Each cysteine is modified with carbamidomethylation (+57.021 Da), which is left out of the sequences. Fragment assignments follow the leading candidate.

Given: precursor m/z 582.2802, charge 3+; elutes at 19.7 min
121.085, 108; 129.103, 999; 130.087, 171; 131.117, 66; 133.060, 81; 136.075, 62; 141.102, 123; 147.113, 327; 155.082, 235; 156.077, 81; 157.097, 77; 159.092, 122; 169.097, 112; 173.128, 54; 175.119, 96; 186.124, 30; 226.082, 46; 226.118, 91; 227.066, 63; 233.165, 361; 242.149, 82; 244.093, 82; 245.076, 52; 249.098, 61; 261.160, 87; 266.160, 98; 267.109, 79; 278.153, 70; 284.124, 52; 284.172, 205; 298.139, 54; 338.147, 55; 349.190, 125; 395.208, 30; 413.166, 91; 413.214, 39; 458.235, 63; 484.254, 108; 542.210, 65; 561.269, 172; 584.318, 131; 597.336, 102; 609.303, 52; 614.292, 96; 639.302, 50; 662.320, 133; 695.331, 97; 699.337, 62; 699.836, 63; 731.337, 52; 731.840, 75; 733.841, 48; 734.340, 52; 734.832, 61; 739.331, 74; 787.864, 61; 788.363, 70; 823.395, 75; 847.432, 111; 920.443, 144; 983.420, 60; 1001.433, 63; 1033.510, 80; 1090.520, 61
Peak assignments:
y(1)-H2O	129.103
y(1)-NH3	130.087
y(1)	147.113
imm W	159.092
y(2)	278.153
internal PDA	284.124
internal PAE	298.139
y(3)	349.190
internal PAED	413.166
internal PAEDE	542.210
y(5)	561.269
y(11)^2	639.302
y(6)	662.320
b(13)^2	734.340
y(13)^2	739.331
y(14)^2	787.864
y(14)^2 M+1	788.363
y(8)	847.432
y(9)	1033.510
Best match: (+42.01)-KPAEDEWGKTPDAMK
Probability correct: 98%
Chemical formula: C76H117N19O26S
Calculated monoisotopic mass: 1743.8138 Da
Share of listed intensity explained: 42%
Backbone bonds with an ion: 10 of 14
Source protein: Ferritin light chain (FTL, P02792)
Species: Homo sapiens
Measured neutral mass: 1743.819 Da
Order not fixed by the main ion series: A3-E4, D5-E6, G8-K9, P11-D12

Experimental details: Source organism: Homo sapiens. Conditions of this sample: material: lung tissue; clinical group: lung squamous cell carcinoma tumor; method: label-free LC-MS/MS, Q Exactive, basic reversed-phase fractionation; fraction: bRPLC fraction 03. Peptides were produced with trypsin as the protease. Fragmentation: HCD.